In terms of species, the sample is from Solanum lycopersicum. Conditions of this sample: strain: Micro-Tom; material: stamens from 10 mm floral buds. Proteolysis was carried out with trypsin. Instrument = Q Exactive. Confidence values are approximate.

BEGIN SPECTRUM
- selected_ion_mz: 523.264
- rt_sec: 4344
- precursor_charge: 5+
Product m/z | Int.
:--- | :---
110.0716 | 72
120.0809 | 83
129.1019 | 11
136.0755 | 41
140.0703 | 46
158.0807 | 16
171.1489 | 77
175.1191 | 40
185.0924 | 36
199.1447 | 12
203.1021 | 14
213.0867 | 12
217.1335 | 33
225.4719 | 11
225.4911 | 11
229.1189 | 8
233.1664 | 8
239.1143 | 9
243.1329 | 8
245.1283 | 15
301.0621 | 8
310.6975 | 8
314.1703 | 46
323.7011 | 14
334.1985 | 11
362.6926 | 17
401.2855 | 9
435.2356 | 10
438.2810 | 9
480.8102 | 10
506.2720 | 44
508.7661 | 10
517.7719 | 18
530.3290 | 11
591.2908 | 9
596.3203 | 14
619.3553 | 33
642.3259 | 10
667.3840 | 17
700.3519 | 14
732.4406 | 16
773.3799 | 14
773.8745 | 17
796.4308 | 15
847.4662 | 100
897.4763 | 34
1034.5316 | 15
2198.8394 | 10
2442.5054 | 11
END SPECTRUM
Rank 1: ETPFLTHQIFNSYHTEHELLR
Probability: 90%
Formula: C119H174N32O35
Monoisotopic mass: 2611.2819 Da
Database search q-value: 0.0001
Protein: Glycine cleavage system P protein (LOC101260070, A0A3Q7HQA3)
Annotation: 175.1191 = y(1); 401.2855 = y(3); 530.3290 = y(4); 667.3840 = y(5); 334.1985 = y(5)(2+); 796.4308 = y(6); 897.4763 = y(7); 1034.5316 = y(8); 517.7719 = y(8)(2+); 773.3799 = y(12)(2+); 508.7661 = y(8)-18(2+); 213.0867 = b(2)-18; 203.1021 = a(2); 596.3203 = internal-PFLTH; 110.0716 = H immonium; 120.0809 = F immonium; 136.0755 = Y immonium; 773.8745 = y(12)(2+)+i
Probable second peptide in the scan: VVDLLAPYR, 2+, precursor 523.31. Ions: 199.1447 = b(2); 314.1703 = b(3); 435.2356 = y(3); 506.2720 = y(4); 619.3553 = y(5); 732.4406 = y(6); 847.4662 = y(7)